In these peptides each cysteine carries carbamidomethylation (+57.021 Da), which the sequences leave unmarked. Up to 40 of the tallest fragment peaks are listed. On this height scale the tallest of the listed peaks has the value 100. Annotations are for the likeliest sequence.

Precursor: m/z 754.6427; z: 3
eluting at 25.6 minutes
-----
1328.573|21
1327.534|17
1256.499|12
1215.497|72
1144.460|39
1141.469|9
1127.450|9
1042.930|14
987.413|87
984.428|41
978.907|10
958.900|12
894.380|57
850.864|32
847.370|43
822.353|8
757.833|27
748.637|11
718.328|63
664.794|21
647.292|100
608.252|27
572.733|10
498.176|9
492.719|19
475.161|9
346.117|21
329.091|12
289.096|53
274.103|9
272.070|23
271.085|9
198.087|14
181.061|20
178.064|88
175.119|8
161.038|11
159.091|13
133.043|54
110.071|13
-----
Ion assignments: 175.119 y1+; 647.292 y6+; 718.328 y7+; 847.370 y8+; 984.428 y9+; 492.719 y9++; 1144.460 y10+; 572.733 y10++; 1215.497 y11+; 608.252 y11++; 1328.573 y12+; 664.794 y12++; 757.833 y13++; 822.353 y14++; 850.864 y15++; 894.380 y16++; 958.900 y17++; 987.413 y18++; 289.096 b2+; 346.117 b3+; 475.161 b4+; 978.907 y18-NH3++; 1042.930 y19-NH3++; 271.085 b2-H2O+; 272.070 b2-NH3+; 329.091 b3-NH3+; 133.043 a1+; 748.637 precursor-H2O+++; 274.103 GES internal; 498.176 ACHE internal; 110.071 imm. H; 159.091 imm. W
Candidate sequences:
- CQGESGEWIACHEAPGGTCR, probability 99%
Monoisotopic mass: 2260.9048 Da
Precursor error: +0.6 ppm
Explained intensity: 84%
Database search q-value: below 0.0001
Protein: Myomesin-3 (MYOM3, Q5VTT5)
Residues: 412-431
Measured neutral mass: 2260.906 Da
Residues the ladder does not order: C1-Q2, P15-C19

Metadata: Biological source: Homo sapiens. Experimental condition: material: right atrium biopsy; clinical group: mitral valve regurgitation; fraction: 6. Proteins were subjected to digestion with trypsin. Note that the data were acquired on Q Exactive with HCD fragmentation.